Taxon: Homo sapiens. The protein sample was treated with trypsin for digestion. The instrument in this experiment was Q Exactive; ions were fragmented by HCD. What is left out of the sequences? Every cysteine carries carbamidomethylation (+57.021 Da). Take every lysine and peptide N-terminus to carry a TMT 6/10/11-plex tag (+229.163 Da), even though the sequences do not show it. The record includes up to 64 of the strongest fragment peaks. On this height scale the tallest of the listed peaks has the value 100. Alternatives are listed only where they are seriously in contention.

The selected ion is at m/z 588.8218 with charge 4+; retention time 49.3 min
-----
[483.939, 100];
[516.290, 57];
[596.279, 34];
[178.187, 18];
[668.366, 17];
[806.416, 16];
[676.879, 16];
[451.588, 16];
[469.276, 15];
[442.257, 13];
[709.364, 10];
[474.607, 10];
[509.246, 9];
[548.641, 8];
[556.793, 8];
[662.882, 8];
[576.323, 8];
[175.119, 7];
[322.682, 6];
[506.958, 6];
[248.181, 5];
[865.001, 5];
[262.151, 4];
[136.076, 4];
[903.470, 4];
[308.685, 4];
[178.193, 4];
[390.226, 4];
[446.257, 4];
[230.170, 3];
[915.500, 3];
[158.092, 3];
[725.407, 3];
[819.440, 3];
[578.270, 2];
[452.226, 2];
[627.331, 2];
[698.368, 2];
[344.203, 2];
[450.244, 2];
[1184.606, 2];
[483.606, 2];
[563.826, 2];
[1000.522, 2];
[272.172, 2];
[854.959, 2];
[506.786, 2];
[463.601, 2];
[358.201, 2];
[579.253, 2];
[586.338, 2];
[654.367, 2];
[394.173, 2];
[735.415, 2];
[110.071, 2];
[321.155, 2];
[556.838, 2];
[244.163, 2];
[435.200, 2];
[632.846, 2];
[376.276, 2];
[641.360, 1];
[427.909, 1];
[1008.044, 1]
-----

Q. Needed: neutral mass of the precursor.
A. 2351.258 Da = 4 × (m/z − 1.00728).

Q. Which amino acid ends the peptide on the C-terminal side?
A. Arginine, written R.

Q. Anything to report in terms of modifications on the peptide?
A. Yes. The peptide carries the following: oxidation on P9.

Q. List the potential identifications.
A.
1) REEAPSLRP[+15.9949]APPPISGGGYR	high, 90%

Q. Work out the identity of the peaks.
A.
175.12 y1
452.23 y4
509.25 y5
596.28 y6
709.36 y7
806.42 y8
903.47 y9
1000.52 y10
1184.61 y12
819.44 y16²⁺
854.96 y17²⁺
322.68 b3²⁺
358.20 b4²⁺
450.24 b6²⁺
506.79 b7²⁺
390.23 b8³⁺
641.36 b9²⁺
427.91 b9³⁺
676.88 b10²⁺
451.59 b10³⁺
725.41 b11²⁺
483.94 b11³⁺
516.29 b12³⁺
548.64 b13³⁺
586.34 b14³⁺
1008.04 b18²⁺
158.09 y1-NH3
321.16 y2-NH3
435.20 y4-NH3
578.27 y6-H2O
579.25 y6-NH3
627.33 b3-NH3
698.37 b4-NH3
576.32 b8-NH3²⁺
632.85 b9-NH3²⁺
668.37 b10-NH3²⁺
136.08 Y immonium
230.17 tag ion

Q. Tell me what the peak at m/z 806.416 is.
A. m/z 806.416 is labelled y8, which refers to the last 8 residues (PISGGGYR), charge 1+.

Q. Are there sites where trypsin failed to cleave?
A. Cleavage was missed after R1, for a total of 1.